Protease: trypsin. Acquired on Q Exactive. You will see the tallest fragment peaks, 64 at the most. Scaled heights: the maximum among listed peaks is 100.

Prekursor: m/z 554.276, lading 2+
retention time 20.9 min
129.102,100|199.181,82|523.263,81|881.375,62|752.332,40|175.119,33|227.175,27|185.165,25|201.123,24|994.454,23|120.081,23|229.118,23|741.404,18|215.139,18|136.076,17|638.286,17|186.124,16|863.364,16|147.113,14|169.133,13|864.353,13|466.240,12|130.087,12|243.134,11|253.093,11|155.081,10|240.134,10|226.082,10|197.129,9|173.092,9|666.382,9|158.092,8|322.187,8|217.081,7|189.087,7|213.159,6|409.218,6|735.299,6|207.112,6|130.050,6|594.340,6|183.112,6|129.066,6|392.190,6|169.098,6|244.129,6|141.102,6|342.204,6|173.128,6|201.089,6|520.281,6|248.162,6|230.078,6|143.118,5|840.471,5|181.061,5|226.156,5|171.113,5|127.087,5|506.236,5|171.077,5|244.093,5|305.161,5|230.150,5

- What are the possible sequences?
  ILENDGGSFR
Confidence in the match: 99%

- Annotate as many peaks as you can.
  a(2) 199.181, y(5) 523.263, y(8) 881.375, y(7) 752.332, y(1) 175.119, b(2) 227.175, y(9) 994.454, F immonium 120.081, internal LE-CO 215.139, y(6) 638.286, y(8)-H2O 863.364, y(8)-NH3 864.353, y(4) 466.240, internal LE 243.134, internal EN-H2O 226.082, y(1)-NH3 158.092, y(2) 322.187, y(3) 409.218, y(7)-NH3 735.299, y(3)-NH3 392.190, internal ND 230.078, y(5)-NH3 506.236, internal EN 244.093, y(2)-NH3 305.161

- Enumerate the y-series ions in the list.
  y1, y2, y3, y4, y5, y6, y7, y8 and y9.

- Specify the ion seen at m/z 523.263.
  For m/z 523.263, the assignment is y(5): the last 5 residues (GGSFR), charge 1+.

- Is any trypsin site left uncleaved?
  No.